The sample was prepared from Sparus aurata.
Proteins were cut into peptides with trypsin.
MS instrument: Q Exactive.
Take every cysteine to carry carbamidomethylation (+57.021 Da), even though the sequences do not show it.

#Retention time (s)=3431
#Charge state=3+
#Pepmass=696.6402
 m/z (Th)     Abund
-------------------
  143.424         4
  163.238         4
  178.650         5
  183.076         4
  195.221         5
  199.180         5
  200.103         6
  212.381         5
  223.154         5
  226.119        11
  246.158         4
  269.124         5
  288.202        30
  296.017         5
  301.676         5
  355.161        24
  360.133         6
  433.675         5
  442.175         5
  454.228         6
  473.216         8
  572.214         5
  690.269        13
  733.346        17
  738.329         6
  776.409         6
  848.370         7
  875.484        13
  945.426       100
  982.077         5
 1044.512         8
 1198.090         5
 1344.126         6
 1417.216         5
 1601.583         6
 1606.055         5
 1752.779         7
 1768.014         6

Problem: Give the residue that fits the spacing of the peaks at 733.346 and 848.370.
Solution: The distance between the peaks is 115.024, which fits the residue mass of aspartate (D), 115.027.

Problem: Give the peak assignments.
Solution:
* 183.076 = b2-NH3
* 200.103 = b2
* 226.119 = int(PQ)
* 288.202 = y2
* 355.161 = int(PQE)
* 360.133 = b3
* 454.228 = int(PQEV)
* 473.216 = b4
* 690.269 = b6
* 733.346 = y6
* 848.370 = y7
* 945.426 = y8

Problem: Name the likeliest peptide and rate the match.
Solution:
#1 AQCLGCPQEVPDNSEDLR (prob. 99%)

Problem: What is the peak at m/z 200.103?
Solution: At m/z 200.103: b2, corresponding to the first 2 residues (AQ), charge 1+.